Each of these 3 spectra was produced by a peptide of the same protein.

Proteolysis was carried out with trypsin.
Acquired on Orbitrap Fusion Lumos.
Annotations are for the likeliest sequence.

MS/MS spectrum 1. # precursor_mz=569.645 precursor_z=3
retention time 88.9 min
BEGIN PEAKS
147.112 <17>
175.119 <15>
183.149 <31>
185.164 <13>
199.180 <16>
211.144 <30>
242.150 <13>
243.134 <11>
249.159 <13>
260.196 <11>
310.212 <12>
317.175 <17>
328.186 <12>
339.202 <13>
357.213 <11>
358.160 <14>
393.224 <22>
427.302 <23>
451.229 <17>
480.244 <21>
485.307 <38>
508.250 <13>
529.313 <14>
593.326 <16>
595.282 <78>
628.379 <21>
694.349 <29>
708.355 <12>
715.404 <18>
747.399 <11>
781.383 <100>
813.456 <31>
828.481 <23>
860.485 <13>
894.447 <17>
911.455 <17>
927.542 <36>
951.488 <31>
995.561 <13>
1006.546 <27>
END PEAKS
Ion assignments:
  781.383 y7
  595.282 y5
  951.488 y9
  813.456 b7
  694.349 y6
  393.224 y3
  628.379 b5
  175.119 y1
  529.313 b4
  995.561 b9-18
  508.250 y4
  357.213 int GLSV
Top hit: KWTIVQGLSVSDFAR
Confidence: confident, 99%

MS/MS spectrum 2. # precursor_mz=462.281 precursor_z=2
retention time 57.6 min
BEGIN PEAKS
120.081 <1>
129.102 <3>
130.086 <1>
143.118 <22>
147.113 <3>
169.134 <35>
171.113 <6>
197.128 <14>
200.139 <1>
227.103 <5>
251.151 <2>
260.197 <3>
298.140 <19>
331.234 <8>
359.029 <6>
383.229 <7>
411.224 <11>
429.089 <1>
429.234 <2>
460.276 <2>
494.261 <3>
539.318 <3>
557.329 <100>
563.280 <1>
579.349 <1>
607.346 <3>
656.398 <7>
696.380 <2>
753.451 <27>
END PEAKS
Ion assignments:
  557.329 y5
  169.134 int VP-28
  753.451 y7
  143.118 a2
  298.140 int PEA
  197.128 int VP
  411.224 int PEAL
  331.234 y3
  656.398 y6
  171.113 b2
  227.103 int PE
  147.113 y1
  494.261 int PVPEA
  260.197 y2
  607.346 int PVPEAL
  539.318 y5-18
  129.102 y1-18
  460.276 y4
  130.086 y1-17
Top hit: AVPVPEALK
Confidence: confident, 99%

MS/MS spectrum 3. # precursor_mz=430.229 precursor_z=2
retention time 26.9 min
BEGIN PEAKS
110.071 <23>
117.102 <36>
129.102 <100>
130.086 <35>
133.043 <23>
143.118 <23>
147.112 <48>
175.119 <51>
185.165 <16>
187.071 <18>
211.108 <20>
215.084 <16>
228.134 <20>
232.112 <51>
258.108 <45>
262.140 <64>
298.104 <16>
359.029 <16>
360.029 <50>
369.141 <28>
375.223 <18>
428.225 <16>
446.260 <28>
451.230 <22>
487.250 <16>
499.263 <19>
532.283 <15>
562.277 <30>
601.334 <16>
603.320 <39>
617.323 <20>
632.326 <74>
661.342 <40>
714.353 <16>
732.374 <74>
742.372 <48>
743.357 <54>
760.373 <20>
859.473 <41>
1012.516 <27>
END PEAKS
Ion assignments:
  129.102 y1-18
  632.326 y6
  262.140 y2
  743.357 y7-17
  742.372 y7-18
  147.112 y1
  258.108 int GEA
  130.086 y1-17
  446.260 y4
  211.108 b2-17
  228.134 b2
  375.223 y3
Top hit: VQGEAIDK
Confidence: confident, 99%

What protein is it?
Malate dehydrogenase (g.25385, A0A1B6GDQ8, Cuerna arida).

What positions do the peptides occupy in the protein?
VQGEAIDK (111-118), AVPVPEALK (206-214), KWTIVQGLSVSDFAR (295-309).

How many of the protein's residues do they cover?
10% coverage, from 32 of 332 residues.